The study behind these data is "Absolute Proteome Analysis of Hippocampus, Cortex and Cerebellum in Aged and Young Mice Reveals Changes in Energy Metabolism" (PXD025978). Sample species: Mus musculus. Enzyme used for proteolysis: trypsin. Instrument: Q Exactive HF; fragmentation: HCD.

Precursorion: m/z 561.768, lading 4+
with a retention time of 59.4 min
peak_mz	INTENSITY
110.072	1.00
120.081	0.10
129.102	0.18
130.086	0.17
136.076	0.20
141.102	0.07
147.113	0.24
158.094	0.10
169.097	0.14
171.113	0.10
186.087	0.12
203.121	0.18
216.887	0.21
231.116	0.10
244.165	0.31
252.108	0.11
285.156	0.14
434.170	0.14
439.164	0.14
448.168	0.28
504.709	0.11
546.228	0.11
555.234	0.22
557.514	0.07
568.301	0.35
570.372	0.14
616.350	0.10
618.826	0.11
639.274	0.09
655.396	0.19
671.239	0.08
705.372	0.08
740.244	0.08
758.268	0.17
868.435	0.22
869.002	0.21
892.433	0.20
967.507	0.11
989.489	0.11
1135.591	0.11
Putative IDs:
1. HNNCMASHLTPAVYARLCDK (confidence 99%)
Elemental formula: C94H150N30O28S3
Calculated monoisotopic mass: 2243.0398 Da
Bond coverage: 10 of 19
Taxon: Mus musculus
Neutral mass: 2243.043 Da
Residues the ladder does not order: H1-N2, N3-A6, P11-A12, A15-D19
Interpreted peaks: 147.11 is y1, 705.37 is y6, 868.44 is y7, 967.51 is y8, 1135.59 is y10, 568.30 is y10^2+, 618.83 is y11^2+, 252.11 is b2, 671.24 is b6, 758.27 is b7, 448.17 is b8^2+, 504.71 is b9^2+, 555.23 is b10^2+, 639.27 is b12^2+, 129.10 is y1-18, 130.09 is y1-17, 439.16 is b8-18^2+, 546.23 is b10-18^2+, 557.51 is precursor-17^4+, 141.10 is int(PA-28), 169.10 is int(PA), 171.11 is int(AV), 110.07 is imm H, 136.08 is imm Y